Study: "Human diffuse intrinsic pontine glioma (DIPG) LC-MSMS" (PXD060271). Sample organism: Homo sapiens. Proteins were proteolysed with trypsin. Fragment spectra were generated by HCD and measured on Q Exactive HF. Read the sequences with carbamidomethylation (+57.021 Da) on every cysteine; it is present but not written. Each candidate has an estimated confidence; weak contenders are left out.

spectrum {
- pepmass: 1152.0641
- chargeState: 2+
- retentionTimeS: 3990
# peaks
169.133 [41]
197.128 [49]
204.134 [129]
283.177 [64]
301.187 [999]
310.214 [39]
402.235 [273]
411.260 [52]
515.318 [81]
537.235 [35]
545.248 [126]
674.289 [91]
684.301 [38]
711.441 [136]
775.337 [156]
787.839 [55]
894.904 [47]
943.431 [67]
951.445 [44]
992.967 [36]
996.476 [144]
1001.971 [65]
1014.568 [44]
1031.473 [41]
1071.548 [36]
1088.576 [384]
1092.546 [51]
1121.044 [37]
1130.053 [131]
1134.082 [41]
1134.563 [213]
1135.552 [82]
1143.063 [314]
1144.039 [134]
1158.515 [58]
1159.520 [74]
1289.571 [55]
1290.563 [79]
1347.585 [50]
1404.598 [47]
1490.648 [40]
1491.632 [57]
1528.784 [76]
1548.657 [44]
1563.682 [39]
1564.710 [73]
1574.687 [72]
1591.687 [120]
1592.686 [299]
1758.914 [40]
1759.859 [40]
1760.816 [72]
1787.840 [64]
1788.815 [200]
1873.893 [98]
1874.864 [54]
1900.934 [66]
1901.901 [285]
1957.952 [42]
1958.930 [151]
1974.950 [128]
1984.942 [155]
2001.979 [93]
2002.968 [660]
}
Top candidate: SRWDETPASQ[+0.9840]MGGSTPVLTPGK 0.65 or something unlisted 0.35
Fragment assignments:
301.187  y3
2002.968  b19
1143.063  precursor-H2O 2+
1592.686  b15
1901.901  b18
402.235  y4
1788.815  b17
775.337  b6
1984.942  b19-H2O
711.441  y7
204.134  y2
1974.950  a19
545.248  b4
1873.893  y19
674.289  b5
515.318  y5
1290.563  b11
1528.784  y16
1159.520  b10
1574.687  b15-H2O
943.431  b8
1001.971  b19 2+
283.177  y3-H2O
1491.632  b14
787.839  b15-H2O 2+
411.260  TPVL internal
1347.585  b12
197.128  PV internal
894.904  b17 2+
1404.598  b13
951.445  b18 2+
169.133  PV-CO internal
310.214  PVL internal
992.967  b19-H2O 2+